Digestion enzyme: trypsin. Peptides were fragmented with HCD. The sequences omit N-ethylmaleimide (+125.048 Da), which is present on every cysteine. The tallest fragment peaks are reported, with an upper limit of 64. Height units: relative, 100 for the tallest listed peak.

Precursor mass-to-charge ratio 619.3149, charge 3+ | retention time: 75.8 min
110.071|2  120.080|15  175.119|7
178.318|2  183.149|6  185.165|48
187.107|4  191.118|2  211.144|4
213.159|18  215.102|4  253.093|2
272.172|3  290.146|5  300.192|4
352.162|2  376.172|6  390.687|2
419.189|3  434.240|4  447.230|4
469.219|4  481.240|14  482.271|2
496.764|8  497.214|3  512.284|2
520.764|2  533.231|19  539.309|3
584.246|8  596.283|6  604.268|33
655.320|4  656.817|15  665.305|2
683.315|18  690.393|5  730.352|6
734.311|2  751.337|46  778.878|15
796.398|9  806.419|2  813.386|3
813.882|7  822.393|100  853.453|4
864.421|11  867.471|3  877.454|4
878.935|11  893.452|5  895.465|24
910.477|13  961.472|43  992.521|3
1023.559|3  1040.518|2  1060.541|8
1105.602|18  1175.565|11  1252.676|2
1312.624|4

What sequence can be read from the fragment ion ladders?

Precursor: m/z 619.3149; charge: 3+; neutral mass: 1854.923 Da.

Here is the y series, read from the C-terminus and starting from water plus a proton (19.018):
y1 175.119: +156.101 = R
y2 290.146: +115.027 = D
y3 419.189: +129.043 = E
y4 533.231: +114.042 = N
y5 604.268: +71.037 = A
y6 751.337: +147.069 = F
y7 864.421: +113.084 = L/I
y8 961.472: +97.051 = P
y9 1060.541: +99.069 = V
y10 1175.565: +115.024 = D
y11 1312.624: +137.059 = H
The last y ion falls 543.31 short of MH+, which corresponds to a gap, not read here

For the b series, read from the N-terminus and start from a proton (1.007):
b2 213.159: +212.152 = possibly L/I + V
b3 300.192: +87.033 = S
b ion 796.398: +496.206 = a gap, not read here
b ion 895.465: +99.067 = V
b ion 992.521: +97.056 = P
b ion 1105.602: +113.081 = L/I
b ion 1252.676: +147.074 = F

Between the cleavages of b 300.192 and y 1312.624, by the precursor mass: 244.12 = possibly F + P, or L/I + M

Result: (212.152 Da)S(244.12 Da)HDVPLFANEDR, incomplete where a mass is shown. Mass does not tell L from I, so L stands for either.

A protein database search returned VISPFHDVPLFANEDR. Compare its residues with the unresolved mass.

212.152: VI, 212.152 by calculation
244.12: PF, 244.121 by calculation
Calculated mass 1854.926 Da; observed 1854.923 Da.

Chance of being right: 0.95
Competing matches: IVSPFHDVPLFANEDR (prob. 0.05)
Peaks accounted for under the best match: immonium H at 110.071 | immonium F at 120.080 | y1 at 175.119 | PL-28 internal at 183.149 | a2 at 185.165 | PL internal at 211.144 | b2 at 213.159 | HD internal at 253.093 | y2 at 290.146 | b3 at 300.192 | HDV internal at 352.162 | y6(2+) at 376.172 | y3 at 419.189 | SPFH internal at 469.219 | y8(2+) at 481.240 | b9(2+) at 496.764 | PFHD internal at 497.214 | y4 at 533.231 | PFHDV internal at 596.283 | y5 at 604.268 | y11(2+) at 656.817 | y12(2+) at 730.352 | y6-17 at 734.311 | y6 at 751.337 | y13(2+) at 778.878 | b7 at 796.398 | y14-18(2+) at 813.386 | y14-17(2+) at 813.882 | y14(2+) at 822.393 | y7 at 864.421 | a8 at 867.471 | b8-18 at 877.454 | y15(2+) at 878.935 | b8 at 895.465 | y8 at 961.472 | b9 at 992.521 | y9 at 1060.541 | b10 at 1105.602 | y10 at 1175.565 | b11 at 1252.676 | y11 at 1312.624
Probable co-eluting peptide: DVIGYASFIPR (2+, m/z 619.33): b2 at 215.102 | y2 at 272.172 | y6 at 690.393 | y7 at 853.453 | y8 at 910.477 | y9 at 1023.559